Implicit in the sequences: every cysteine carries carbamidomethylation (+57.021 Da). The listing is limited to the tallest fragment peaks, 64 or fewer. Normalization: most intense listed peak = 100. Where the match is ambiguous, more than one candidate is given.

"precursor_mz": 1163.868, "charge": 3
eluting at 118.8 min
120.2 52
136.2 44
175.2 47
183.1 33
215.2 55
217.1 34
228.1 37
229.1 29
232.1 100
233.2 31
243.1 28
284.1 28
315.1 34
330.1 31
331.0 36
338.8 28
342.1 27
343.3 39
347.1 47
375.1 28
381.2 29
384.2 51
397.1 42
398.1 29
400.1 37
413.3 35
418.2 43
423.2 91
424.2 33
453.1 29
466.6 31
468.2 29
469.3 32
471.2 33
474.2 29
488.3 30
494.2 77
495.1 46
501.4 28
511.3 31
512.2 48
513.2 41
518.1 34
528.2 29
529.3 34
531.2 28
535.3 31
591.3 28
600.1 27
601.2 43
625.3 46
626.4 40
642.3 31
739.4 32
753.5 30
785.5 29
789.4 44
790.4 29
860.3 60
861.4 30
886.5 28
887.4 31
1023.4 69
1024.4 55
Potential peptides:
- QDLTALNFVTIDSASTEDMDDALYAEELADGR (confidence 90%)
Calculated mass: 3488.5777 Da
Intensity explained: 30%
Bonds covered: 10 of 31
Ion assignments: 232.1 y2; 1023.4 y9; 860.3 y8; 1024.4 y9+i; 120.2 F immonium; 347.1 y3; 175.2 y1; 136.2 Y immonium; 789.4 y7; 418.2 y4; 529.3 b5; 642.3 b6; 861.4 y8+i; 790.4 y7+i; 531.2 y5; 886.5 b8-17

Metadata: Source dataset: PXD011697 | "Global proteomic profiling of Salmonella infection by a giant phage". The material is from Salmonella phage SPN3US. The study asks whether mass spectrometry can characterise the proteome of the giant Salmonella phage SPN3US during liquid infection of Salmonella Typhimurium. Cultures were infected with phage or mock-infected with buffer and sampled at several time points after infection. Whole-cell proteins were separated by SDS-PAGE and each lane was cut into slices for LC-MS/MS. Sample details: material: cells; medium: M9CA medium with glucose. The digest was prepared with trypsin. The instrument used was Orbitrap Fusion Lumos. Fragment masses are of low resolution, good to about 0.5 m/z.